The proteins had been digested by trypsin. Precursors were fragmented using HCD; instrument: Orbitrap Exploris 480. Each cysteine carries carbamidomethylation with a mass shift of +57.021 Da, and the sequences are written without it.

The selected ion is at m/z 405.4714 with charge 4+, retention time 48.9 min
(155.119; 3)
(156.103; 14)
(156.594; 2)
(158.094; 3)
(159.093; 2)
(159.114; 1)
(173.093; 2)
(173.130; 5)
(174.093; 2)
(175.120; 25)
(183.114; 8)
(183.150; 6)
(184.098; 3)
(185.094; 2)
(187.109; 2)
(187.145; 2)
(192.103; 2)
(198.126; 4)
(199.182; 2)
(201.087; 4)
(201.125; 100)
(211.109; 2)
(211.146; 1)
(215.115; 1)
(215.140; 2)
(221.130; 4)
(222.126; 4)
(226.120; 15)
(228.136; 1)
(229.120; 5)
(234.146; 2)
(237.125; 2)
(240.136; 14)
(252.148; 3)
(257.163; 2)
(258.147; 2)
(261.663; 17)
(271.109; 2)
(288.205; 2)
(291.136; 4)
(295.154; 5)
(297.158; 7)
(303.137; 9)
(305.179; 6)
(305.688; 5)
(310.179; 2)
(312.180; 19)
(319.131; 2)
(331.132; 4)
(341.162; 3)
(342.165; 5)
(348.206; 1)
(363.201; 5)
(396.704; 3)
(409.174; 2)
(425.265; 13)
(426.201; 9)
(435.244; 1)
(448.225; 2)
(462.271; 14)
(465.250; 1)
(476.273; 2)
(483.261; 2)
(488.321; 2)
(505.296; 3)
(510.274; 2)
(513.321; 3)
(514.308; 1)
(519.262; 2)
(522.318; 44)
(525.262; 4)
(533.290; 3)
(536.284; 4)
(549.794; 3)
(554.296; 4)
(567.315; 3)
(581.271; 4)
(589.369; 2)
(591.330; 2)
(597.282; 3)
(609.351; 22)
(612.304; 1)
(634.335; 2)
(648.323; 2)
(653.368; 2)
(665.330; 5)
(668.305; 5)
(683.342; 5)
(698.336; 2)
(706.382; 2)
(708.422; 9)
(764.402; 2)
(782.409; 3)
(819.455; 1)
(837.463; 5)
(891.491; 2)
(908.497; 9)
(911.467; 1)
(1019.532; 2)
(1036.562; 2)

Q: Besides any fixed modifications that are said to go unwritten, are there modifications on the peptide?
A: None.

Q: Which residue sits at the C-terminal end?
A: The residue is arginine (R).

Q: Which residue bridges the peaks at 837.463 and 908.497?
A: Gap 71.034: alanine (A), residue mass 71.037.

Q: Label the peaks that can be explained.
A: 175.12 y1, 312.18 y2, 156.59 y2^2, 425.27 y3, 522.32 y4, 261.66 y4^2, 609.35 y5, 305.18 y5^2, 708.42 y6, 837.46 y7, 908.50 y8, 1036.56 y9, 567.32 y10^2, 229.12 b2, 782.41 b7, 158.09 y1-NH3, 295.15 y2-NH3, 505.30 y4-NH3, 819.46 y7-H2O, 1019.53 y9-NH3, 510.27 y9-NH3^2, 211.11 b2-H2O, 764.40 b7-H2O, 201.13 a2, 159.11 VS-CO internal, 173.09 AE-CO internal, 183.15 PI-CO internal, 185.09 SP internal, 187.11 VS internal, 198.13 PQ-CO internal, 201.09 AE internal, 211.15 PI internal, 226.12 PQ internal, 240.14 EK-H2O internal, 258.15 EK internal, 297.16 PQA internal, 348.21 PIH internal, 426.20 PQAE internal, 483.26 EKPQ internal, 612.30 PQAEVS internal

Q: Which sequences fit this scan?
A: DIEKPQAEVSPIHR
Confidence in the match: 0.99

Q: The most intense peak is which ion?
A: m/z 201.125 is identified as a2, representing the first 2 residues (DI), charge 1+, minus CO.

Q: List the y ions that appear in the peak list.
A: y1, y2, y3, y4, y5, y6, y7, y8, y9 and y10.

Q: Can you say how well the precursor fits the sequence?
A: That is an error of +5.6 ppm, since the calculated m/z is 405.4691.

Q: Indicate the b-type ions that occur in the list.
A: b2 and b7.